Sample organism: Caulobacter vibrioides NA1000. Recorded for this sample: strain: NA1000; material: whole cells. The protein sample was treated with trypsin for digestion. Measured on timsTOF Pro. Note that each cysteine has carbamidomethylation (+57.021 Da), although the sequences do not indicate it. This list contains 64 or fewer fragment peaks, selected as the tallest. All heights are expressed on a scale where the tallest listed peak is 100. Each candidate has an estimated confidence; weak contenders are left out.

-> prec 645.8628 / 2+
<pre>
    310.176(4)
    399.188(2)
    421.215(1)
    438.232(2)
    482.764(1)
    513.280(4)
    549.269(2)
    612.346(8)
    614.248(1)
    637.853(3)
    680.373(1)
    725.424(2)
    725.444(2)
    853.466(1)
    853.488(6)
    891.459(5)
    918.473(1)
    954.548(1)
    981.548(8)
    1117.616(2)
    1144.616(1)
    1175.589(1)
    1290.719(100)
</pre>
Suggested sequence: RVQEVLQQYK (0.99)
Calculated monoisotopic mass: 1289.7092 Da; Mass error: +1.4 ppm; Cleavages seen: 6 of 9; Protein's organism: Caulobacter vibrioides; Precursor neutral mass: 1289.711 Da
Ion assignments:
1290.719,prec
612.346,b(5)
981.548,b(8)
853.488,b(7)
310.176,y(2)
513.280,b(4)
438.232,y(3)
725.424,b(6)
549.269,y(4)-NH3
482.764,b(8)-NH3++
1144.616,b(9)
421.215,y(3)-NH3